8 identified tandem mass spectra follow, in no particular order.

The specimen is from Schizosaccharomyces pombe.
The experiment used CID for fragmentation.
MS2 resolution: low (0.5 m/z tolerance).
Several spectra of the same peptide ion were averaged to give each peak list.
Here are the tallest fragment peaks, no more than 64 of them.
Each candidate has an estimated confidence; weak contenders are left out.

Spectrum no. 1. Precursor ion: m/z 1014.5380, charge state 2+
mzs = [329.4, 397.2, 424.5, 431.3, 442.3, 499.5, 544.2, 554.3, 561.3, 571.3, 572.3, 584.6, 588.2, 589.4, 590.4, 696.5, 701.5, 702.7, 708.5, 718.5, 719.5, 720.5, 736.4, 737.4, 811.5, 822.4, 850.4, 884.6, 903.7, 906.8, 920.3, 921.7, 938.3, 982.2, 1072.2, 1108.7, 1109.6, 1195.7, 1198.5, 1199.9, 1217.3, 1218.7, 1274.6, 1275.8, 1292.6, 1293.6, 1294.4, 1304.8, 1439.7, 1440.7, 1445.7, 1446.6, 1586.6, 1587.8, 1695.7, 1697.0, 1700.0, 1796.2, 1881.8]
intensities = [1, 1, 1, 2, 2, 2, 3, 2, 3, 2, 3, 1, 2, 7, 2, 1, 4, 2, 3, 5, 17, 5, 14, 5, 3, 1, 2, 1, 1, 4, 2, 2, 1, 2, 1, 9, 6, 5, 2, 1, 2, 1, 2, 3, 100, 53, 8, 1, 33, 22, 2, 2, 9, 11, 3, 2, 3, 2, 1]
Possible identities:
#1 TNILFFPSPSIDLSYVSK - firm
PTMs: none
Chemical formula: C96H146N20O28
Intensity explained: 81%
Protein's organism: Schizosaccharomyces pombe
Stretches of unproven order: T1-I3, P9-I11, L13-Y15, V16-K18
Peak annotations: y12 (1292.6) | y12 isotope (1293.6) | y13 (1439.7) | y13 isotope (1440.7) | b6-NH3 (719.5) | b6 (736.4) | y10 (1108.7) | y14 (1586.6) | b5 (589.4) | y10 isotope (1109.6) | y11 (1195.7) | b6-H2O (718.5) | b6 isotope (737.4) | y12-NH3 (1275.8) | b5-NH3 (572.3) | y7 (811.5) | b15 (1695.7) | a6 (708.5) | a5 (561.3) | y15 (1700.0) | b5-H2O (571.3) | y12-H2O (1274.6) | b8 (920.3) | y15 2+ (850.4) | b5 isotope (590.4) | b4 (442.3) | y6 (696.5)

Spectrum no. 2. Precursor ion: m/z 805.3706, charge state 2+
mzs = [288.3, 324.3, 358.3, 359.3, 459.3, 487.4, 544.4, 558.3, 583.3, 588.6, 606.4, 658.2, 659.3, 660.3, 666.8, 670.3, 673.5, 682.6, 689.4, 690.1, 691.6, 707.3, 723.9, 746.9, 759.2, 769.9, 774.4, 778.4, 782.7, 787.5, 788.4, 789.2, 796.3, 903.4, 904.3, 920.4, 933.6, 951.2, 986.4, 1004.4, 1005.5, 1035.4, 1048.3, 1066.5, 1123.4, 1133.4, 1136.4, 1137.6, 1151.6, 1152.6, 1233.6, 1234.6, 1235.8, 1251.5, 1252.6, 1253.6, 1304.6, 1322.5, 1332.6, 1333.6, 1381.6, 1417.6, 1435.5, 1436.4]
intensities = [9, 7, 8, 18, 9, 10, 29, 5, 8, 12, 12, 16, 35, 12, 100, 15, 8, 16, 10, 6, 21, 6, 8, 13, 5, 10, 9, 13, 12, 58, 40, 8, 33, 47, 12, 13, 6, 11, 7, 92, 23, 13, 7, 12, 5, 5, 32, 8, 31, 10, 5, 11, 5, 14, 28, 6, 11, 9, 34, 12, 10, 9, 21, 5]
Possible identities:
#1 VEETFTDEDGQALR - firm
PTMs: none
Chemical formula: C67H104N18O28
Intensity explained: 59%
Protein's organism: Schizosaccharomyces pombe
Stretches of unproven order: V1-E2
Peak annotations: y9 (1004.4) | y8 (903.4) | y7 (788.4) | y6 (659.3) | precursor-H2O 2+ (796.3) | y10 (1151.6) | y5 (544.4) | y11 (1252.6) | y9 isotope (1005.5) | y12 2+ (691.6) | b13 (1435.5) | y3 (359.3) | b11 (1251.5) | b5 (606.4) | b9 (1066.5) | y8 isotope (904.3) | y6 isotope (660.3) | y11-H2O or b11-NH3 (1234.6) | b12-H2O (1304.6) | b8 (951.2) | y12 (1381.6) | y10 isotope (1152.6) | y4 (487.4) | b6-H2O (689.4) | b13-H2O (1417.6) | b12 (1322.5) | y2 (288.3) | b4 (459.3) | b3 (358.3) | b9-H2O (1048.3) | y9-H2O (986.4) | b6 (707.3) | b8-H2O (933.6) | y11 isotope (1253.6) | b13 isotope (1436.4) | y10-H2O (1133.4) | b10 (1123.4) | b11-H2O (1233.6)

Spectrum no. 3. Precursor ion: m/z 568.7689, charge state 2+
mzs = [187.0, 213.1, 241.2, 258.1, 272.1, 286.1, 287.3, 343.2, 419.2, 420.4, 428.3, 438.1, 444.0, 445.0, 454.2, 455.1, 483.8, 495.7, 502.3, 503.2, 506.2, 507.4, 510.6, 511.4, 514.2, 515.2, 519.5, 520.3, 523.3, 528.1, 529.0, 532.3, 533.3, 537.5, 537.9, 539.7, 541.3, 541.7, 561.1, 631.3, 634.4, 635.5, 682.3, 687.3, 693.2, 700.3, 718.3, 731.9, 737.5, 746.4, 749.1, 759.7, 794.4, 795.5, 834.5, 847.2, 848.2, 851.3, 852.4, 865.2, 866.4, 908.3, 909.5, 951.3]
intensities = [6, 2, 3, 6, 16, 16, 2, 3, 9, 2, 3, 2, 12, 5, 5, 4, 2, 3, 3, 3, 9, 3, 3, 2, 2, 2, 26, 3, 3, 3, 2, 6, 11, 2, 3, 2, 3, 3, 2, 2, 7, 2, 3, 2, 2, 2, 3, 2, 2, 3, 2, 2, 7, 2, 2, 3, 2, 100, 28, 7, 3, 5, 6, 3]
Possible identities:
#1 VWGC(cam)QSFPR - firm
PTMs: carbamidomethylation on C4
Chemical formula: C51H73N15O13S
Intensity explained: 62%
Protein's organism: Schizosaccharomyces pombe
Stretches of unproven order: P8-R9
Peak annotations: y7 (851.3) | y7 isotope (852.4) | y8 2+ (519.5) | b2 (286.1) | y2 (272.1) | y4 (506.2) | y3 (419.2) | y6 (794.4) | y5 (634.4) | a2 (258.1) | b7-H2O (847.2) | b3 (343.2) | b4 (503.2) | b6 (718.3) | y4 isotope (507.4) | b5 (631.3) | y6 isotope (795.5) | y3 isotope (420.4) | y5 isotope (635.5)

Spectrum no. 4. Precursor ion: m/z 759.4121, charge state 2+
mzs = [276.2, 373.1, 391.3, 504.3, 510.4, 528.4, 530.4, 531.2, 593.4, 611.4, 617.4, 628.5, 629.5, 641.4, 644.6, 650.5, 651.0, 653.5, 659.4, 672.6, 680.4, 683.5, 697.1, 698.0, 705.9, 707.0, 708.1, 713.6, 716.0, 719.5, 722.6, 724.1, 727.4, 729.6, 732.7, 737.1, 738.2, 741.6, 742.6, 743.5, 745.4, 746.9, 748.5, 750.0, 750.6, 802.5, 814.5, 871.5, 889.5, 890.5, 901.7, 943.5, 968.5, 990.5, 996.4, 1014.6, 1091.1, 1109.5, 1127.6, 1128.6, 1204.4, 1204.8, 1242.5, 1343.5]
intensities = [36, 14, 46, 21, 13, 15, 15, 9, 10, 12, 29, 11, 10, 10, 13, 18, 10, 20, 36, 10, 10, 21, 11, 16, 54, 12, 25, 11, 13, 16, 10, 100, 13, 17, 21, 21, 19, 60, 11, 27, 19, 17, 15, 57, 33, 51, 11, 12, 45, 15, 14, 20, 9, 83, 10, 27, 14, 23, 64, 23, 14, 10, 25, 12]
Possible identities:
#1 TVIDVTSGQLLDTR - firm
PTMs: none
Chemical formula: C64H112N18O24
Intensity explained: 42%
Protein's organism: Schizosaccharomyces pombe
Stretches of unproven order: T1-V2, I3-V5, T13-R14
Peak annotations: y9 (990.5) | b11 (1127.6) | precursor-H2O 2+ (750.0) | y7 (802.5) | y3 (391.3) | y8 (889.5) | y2 (276.2) | y12 2+ (659.4) | y5 (617.4) | b10 (1014.6) | b11 isotope (1128.6) | y4 (504.3) | y6 (745.4) | b5 (528.4) | y8 isotope (890.5) | b5-H2O (510.4) | y6-H2O (727.4) | b6-H2O (611.4) | y8-H2O (871.5)

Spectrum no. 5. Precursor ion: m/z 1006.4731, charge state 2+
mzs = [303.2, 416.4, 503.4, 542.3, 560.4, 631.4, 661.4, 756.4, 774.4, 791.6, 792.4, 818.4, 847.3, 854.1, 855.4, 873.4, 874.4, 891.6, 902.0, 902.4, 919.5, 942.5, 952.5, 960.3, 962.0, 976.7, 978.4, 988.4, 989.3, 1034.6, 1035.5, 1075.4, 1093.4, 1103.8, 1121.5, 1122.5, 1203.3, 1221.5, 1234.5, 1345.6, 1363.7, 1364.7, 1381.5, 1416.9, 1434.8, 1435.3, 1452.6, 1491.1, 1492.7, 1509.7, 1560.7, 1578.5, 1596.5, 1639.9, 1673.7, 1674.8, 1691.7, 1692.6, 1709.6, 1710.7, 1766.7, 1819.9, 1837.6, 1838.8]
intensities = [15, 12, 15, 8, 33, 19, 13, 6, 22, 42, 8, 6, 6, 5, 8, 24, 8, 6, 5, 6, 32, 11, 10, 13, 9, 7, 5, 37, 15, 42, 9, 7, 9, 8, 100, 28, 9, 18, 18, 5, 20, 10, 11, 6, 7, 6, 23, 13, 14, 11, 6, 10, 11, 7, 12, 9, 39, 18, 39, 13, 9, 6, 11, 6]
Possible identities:
#1 VSVSFEEISDQC(cam)AGSIGAR - firm
PTMs: carbamidomethylation on C12
Chemical formula: C83H134N24O32S
Intensity explained: 74%
Protein's organism: Schizosaccharomyces pombe
Stretches of unproven order: V1-S4, A18-R19
Peak annotations: y11 (1121.5) | y8 (791.6) | y10 (1034.6) | b16 (1709.6) | b16-H2O (1691.7) | y6 (560.4) | y9 (919.5) | y11 isotope (1122.5) | b8-H2O (873.4) | b13 (1452.6) | y8-NH3 (774.4) | y13 (1363.7) | y7 (631.4) | b11 (1221.5) | b16-H2O isotope (1692.6) | y12 (1234.5) | y3 (303.2) | y5 (503.4) | y14 (1492.7) | b16 isotope (1710.7) | y4 (416.4) | b12 (1381.5) | b14 (1509.7) | b15 (1596.5) | b10 (1093.4) | b17 (1766.7) | y10 isotope (1035.5) | y8 isotope (792.4) | y6-H2O (542.3) | b8-H2O isotope (874.4) | b10-H2O (1075.4) | y15 (1639.9) | b13-H2O (1434.8) | b8 (891.6) | y9-NH3 (902.4) | b18-H2O (1819.9) | b9 (978.4) | y13-H2O (1345.6)

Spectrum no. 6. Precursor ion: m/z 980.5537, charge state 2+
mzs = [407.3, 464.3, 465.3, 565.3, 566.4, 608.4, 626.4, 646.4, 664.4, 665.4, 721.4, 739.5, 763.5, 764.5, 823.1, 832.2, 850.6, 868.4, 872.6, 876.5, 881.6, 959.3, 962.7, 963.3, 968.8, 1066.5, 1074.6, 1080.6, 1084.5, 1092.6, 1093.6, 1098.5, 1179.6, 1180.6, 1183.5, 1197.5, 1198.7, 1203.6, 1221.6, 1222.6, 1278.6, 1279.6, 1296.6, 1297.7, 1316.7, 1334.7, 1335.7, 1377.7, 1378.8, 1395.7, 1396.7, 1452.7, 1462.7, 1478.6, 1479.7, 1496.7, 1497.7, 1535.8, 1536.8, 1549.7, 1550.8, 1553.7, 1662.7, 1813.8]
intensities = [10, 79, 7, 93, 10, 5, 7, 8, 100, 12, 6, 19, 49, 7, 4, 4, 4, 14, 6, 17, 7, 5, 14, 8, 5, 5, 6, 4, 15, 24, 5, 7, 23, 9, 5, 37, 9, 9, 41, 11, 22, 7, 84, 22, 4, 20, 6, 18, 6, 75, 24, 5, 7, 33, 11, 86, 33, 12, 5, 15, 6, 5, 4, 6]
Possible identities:
#1 VVVLSQLEDTLVVTGPYK - firm
PTMs: none
Chemical formula: C90H150N20O28
Intensity explained: 90%
Protein's organism: Schizosaccharomyces pombe
Stretches of unproven order: D9-T10, P16-Y17
Peak annotations: y6 (664.4) | y5 (565.3) | b14 (1496.7) | b12 (1296.6) | y4 (464.3) | b13 (1395.7) | y7 (763.5) | y11 (1221.6) | b11 (1197.5) | b14 isotope (1497.7) | y10 (1092.6) | b13 isotope (1396.7) | b11-H2O (1179.6) | b12-H2O (1278.6) | b12 isotope (1297.7) | y12 (1334.7) | b7 (739.5) | b13-H2O (1377.7) | y8 (876.5) | b10 (1084.5) | y14 (1549.7) | b8 (868.4) | b15-H2O (1535.8) | y6 isotope (665.4) | y11 isotope (1222.6) | y3 (407.3) | y5 isotope (566.4) | b11 isotope (1198.7) | y11-H2O (1203.6) | y6-H2O (646.4) | y13 (1462.7) | y16 2+ (881.6) | y7 isotope (764.5) | b6 (626.4) | y4 isotope (465.3) | y16-H2O 2+ (872.6) | b17 (1813.8) | y12 isotope (1335.7) | y10-H2O (1074.6) | y14 isotope (1550.8) | b7-H2O (721.4) | b10-H2O (1066.5) | y10 isotope (1093.6) | b15 (1553.7) | b6-H2O (608.4) | y15 2+ (832.2) | y15 (1662.7) | y15-H2O 2+ (823.1) | y12-H2O (1316.7) | b8-H2O (850.6)

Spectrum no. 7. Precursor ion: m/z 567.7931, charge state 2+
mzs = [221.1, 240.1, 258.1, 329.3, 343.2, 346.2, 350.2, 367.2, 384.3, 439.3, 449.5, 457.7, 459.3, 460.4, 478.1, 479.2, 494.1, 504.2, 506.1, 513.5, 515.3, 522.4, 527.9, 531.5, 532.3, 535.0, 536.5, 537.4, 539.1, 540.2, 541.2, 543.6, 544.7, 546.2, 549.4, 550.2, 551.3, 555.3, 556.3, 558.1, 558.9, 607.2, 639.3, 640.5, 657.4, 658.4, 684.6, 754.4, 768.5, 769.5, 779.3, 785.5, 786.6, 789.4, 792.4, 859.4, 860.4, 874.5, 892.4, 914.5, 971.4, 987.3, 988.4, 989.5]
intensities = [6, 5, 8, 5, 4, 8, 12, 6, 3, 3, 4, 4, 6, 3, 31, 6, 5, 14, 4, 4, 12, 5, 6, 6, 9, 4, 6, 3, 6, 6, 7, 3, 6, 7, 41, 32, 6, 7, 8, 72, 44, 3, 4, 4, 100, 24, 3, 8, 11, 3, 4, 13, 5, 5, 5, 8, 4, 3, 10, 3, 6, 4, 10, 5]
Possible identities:
#1 YGEQPTLAQK - firm
PTMs: none
Chemical formula: C50H79N13O17
Intensity explained: 38%
Protein's organism: Schizosaccharomyces pombe
Stretches of unproven order: Y1-G2, P5-T6, A8-Q9
Peak annotations: y6 (657.4) | b4 (478.1) | y6 isotope (658.4) | y7 (785.5) | b3 (350.2) | y7-NH3 (768.5) | b9 (988.4) | y3 (346.2) | y2-NH3 (258.1) | y4 (459.3) | b2 (221.1) | b4 isotope (479.2) | b7 (789.4) | b9 isotope (989.5) | y7 isotope (786.6) | y6-H2O (639.3) | y7-NH3 isotope (769.5) | y8 (914.5)

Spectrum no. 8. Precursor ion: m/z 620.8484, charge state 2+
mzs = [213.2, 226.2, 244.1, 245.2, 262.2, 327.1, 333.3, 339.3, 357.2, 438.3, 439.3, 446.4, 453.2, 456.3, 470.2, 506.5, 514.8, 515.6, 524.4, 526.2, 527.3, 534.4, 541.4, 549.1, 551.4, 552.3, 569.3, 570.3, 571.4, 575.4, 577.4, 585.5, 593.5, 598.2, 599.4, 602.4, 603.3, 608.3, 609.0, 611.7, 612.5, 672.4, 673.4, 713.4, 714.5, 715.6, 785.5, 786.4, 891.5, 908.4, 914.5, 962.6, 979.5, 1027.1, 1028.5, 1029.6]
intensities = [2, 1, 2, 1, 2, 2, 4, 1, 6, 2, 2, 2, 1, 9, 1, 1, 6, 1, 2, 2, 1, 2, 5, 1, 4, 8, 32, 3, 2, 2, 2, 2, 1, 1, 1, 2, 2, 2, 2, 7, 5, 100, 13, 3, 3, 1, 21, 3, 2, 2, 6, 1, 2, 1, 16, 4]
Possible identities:
#1 VLNELPEIASR - firm
PTMs: none
Chemical formula: C54H93N15O18
Intensity explained: 78%
Protein's organism: Schizosaccharomyces pombe
Stretches of unproven order: V1-L2, P6-I8, S10-R11
Peak annotations: y6 (672.4) | b5 (569.3) | y7 (785.5) | y9 (1028.5) | y6 isotope (673.4) | b4 (456.3) | b5-NH3 (552.3) | y8 (914.5) | y9 2+ (514.8) | a5 (541.4) | y9 isotope (1029.6) | b5-H2O (551.4) | y3 (333.3) | b5 isotope (570.3) | y7 isotope (786.4) | b4-NH3 (439.3) | b9 (979.5) | y2-H2O (244.1) | b8 (908.4) | b8-NH3 (891.5) | y2 (262.2)